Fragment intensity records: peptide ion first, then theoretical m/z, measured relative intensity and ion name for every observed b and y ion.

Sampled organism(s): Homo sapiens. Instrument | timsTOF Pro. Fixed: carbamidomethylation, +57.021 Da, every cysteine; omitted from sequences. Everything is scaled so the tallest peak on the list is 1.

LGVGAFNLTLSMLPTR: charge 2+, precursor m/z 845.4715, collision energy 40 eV
918.508 <1.00>[y8] 772.435 <0.85>[b8] 873.483 <0.81>[b9] 704.376 <0.62>[y6] 659.351 <0.48>[b7] 545.308 <0.48>[b6] 617.344 <0.47>[y5] 1363.740 <0.43>[y12]
1204.639 <0.42>[b12] 1031.592 <0.39>[y9] 486.303 <0.38>[y4] 1317.724 <0.31>[b13] 817.460 <0.30>[y7] 1420.762 <0.30>[y13] 1145.635 <0.29>[y10] 1292.703 <0.19>[y11]
398.240 <0.17>[b5] 373.219 <0.14>[y3]

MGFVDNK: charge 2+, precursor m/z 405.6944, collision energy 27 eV
261.156 <1.00>[y2] 475.251 <0.94>[y4] 622.320 <0.94>[y5] 679.341 <0.81>[y6] 376.183 <0.64>[y3]

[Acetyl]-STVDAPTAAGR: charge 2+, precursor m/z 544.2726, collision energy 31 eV
516.230 <1.00>[b5] 643.352 <0.96>[y7] 857.448 <0.91>[y9] 758.379 <0.77>[y8] 958.495 <0.52>[y10]

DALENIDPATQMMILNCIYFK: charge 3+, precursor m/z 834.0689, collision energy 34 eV
1070.570 <1.00>[y8] 1201.611 <0.88>[y9] 300.155 <0.81>[b3] 656.325 <0.70>[b6] 543.241 <0.69>[b5] 844.402 <0.69>[y6] 957.486 <0.58>[y7] 730.359 <0.55>[y5]
1168.548 <0.43>[b11] 771.352 <0.36>[b7] 1040.490 <0.33>[b10]

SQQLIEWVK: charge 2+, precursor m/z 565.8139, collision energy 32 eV
787.471 <1.00>[y6] 561.303 <0.91>[y4] 570.325 <0.82>[b5] 432.261 <0.48>[y3] 915.530 <0.42>[y7] 674.387 <0.37>[y5]

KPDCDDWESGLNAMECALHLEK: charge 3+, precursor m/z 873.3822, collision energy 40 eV
226.155 <1.00>[b2] 616.240 <0.99>[b5] 744.807 <0.97>[b13^2+] 999.493 <0.95>[y8] 276.155 <0.94>[y2] 658.310 <0.94>[y11^2+] 601.289 <0.87>[y10^2+] 652.267 <0.86>[b11^2+]
526.298 <0.82>[y4] 1139.482 <0.82>[y19^2+] 639.382 <0.80>[y5] 1190.442 <0.79>[b10] 1488.606 <0.74>[b13] 786.879 <0.73>[y14^2+] 1315.613 <0.72>[y11] 1046.388 <0.70>[b8]
710.420 <0.66>[y6] 714.852 <0.63>[y12^2+] 567.214 <0.58>[b9^2+] 1130.533 <0.55>[y9] 1133.420 <0.53>[b9] 1201.570 <0.47>[y10] 917.346 <0.45>[b7] 870.450 <0.41>[y7]
1303.526 <0.41>[b11] 731.266 <0.40>[b6] 389.239 <0.20>[y3]

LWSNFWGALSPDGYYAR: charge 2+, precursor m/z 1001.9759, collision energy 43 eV
841.384 <1.00>[y7] 1041.500 <0.74>[y9] 629.304 <0.71>[y5] 928.416 <0.69>[y8] 572.283 <0.67>[y4] 891.415 <0.62>[b7] 648.314 <0.53>[b5] 501.246 <0.46>[b4]
1355.638 <0.41>[y12] 1075.536 <0.41>[b9] 834.393 <0.33>[b6] 1169.559 <0.29>[y11] 962.452 <0.14>[b8] 1259.621 <0.07>[b11]

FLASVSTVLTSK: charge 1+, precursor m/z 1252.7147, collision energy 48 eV
805.445 <1.00>[b8] 648.393 <0.87>[y6] 735.425 <0.81>[y7] 992.562 <0.80>[y10] 448.277 <0.71>[y4] 547.345 <0.71>[y5] 1019.577 <0.61>[b10]

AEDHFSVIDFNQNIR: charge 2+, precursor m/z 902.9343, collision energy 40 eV
687.273 <1.00>[b6] 786.342 <0.80>[b7] 1205.627 <0.78>[y10] 453.173 <0.55>[b4] 530.305 <0.52>[y4] 1019.527 <0.52>[y8] 1352.696 <0.50>[y11] 906.443 <0.45>[y7]
791.416 <0.33>[y6]

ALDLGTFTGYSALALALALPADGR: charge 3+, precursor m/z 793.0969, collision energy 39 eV
300.155 <1.00>[b3] 515.257 <0.99>[y5] 699.378 <0.78>[y7] 996.584 <0.75>[y10] 883.500 <0.68>[y9] 1126.542 <0.67>[b11] 812.462 <0.61>[y8] 1039.510 <0.58>[b10]
628.341 <0.54>[y6] 830.457 <0.46>[y17^2+] 1381.700 <0.43>[b14] 571.309 <0.42>[b6]

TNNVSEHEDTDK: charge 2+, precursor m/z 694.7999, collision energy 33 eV
744.316 <1.00>[y6] 330.141 <0.84>[b3] 516.241 <0.69>[b5] 1059.459 <0.64>[y9] 645.284 <0.58>[b6] 960.391 <0.44>[y8] 478.214 <0.34>[y4]

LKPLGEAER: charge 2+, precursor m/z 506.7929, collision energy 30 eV
771.400 <1.00>[y7] 561.263 <0.27>[y5] 504.241 <0.24>[y4] 674.347 <0.18>[y6] 242.186 <0.15>[b2] 375.199 <0.14>[y3]

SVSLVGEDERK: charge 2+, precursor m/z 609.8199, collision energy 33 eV
832.416 <1.00>[y7] 1131.600 <0.69>[y10] 547.283 <0.66>[y4] 733.348 <0.63>[y6] 432.257 <0.59>[y3] 787.383 <0.55>[b8] 387.224 <0.44>[b4] 274.140 <0.35>[b3]
1032.532 <0.34>[y9]